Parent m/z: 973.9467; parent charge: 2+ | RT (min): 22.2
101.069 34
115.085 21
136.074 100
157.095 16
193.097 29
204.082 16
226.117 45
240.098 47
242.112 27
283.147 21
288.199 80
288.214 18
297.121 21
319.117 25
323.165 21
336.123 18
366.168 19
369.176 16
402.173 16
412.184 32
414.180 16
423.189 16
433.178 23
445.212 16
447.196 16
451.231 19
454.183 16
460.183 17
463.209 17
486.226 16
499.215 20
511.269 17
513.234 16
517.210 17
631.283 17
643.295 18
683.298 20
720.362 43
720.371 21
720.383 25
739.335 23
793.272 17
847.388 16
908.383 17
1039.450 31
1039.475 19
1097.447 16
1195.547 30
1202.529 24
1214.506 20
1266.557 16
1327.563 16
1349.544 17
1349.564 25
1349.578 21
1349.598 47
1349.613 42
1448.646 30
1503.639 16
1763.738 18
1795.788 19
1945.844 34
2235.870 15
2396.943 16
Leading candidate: SPGQEVFYSCEPGYDLR - 90%
Modifications: none
Calculated mass: 1945.8516 Da
Error: +14.0 ppm
Intensity explained: 29%
Bonds covered: 7 of 16
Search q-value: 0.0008
Precursor neutral mass: 1945.879 Da
Peaks accounted for: {"288.199": "y(2)", "720.371": "y(6)", "1039.450": "y(9)", "1202.529": "y(10)", "1349.578": "y(11)", "1448.646": "y(12)", "242.112": "b(3)", "499.215": "b(5)", "157.095": "a(2)", "336.123": "GYD internal", "412.184": "PGQE internal", "101.069": "Imm-Q", "136.074": "Imm-Y"}

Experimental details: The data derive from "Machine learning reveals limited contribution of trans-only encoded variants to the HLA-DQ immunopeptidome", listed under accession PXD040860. Origin (species): Homo sapiens. Recorded for this sample: run type: fraction series; strain: IHW09061; material: HLA-homozygous B lymphoblastoid cells; medium: RPMI with 15% fetal bovine serum and sodium pyruvate; extract: HLA-DQ-bound peptides (SPVL3 antibody affinity eluate); fraction: RP-HPLC fraction 22. The samples were not digested with a protease. The peptides were measured on TripleTOF 5600.